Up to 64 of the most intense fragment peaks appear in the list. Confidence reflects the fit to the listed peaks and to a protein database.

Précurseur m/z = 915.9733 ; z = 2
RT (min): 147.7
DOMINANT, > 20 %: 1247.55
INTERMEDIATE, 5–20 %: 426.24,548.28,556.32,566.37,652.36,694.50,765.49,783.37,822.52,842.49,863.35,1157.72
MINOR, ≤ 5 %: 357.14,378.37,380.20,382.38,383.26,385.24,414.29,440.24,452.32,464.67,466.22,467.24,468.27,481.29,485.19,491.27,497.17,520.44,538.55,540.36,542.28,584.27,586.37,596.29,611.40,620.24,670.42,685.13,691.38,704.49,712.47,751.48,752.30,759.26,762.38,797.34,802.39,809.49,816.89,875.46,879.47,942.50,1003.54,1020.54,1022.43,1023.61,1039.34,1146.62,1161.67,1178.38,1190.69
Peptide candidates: {"LVAGSGVPQLSAVMDC(cam)AR": "strong"}
Molecular formula: C76H131N23O25S2
Theoretical neutral mass: 1829.9128 Da
Error: +10.5 ppm
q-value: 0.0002
Organism: Leishmania donovani
Neutral mass: 1829.932 Da
Matched peaks: y11+ at 1247.55; y15-H2O++ at 765.49; y7+ at 822.52; y5+ at 652.36; b7-H2O+ at 566.37; a7+ at 556.32; b7+ at 584.27; b6+ at 485.19; y6+ at 751.48; b9+ at 809.49; y9+ at 1022.43; b13-H2O+ at 1161.67

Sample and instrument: The sample was obtained from Leishmania donovani. Conditions of this sample: strain: HU3; material: promastigote cells; time: mid-logarithmic growth phase; medium: RPMI with 10% fetal bovine serum and hemin. Proteins were cut into peptides with trypsin. Mass spectrometer used: LTQ Orbitrap Velos. The fragment scans are low resolution (about ±0.5 m/z).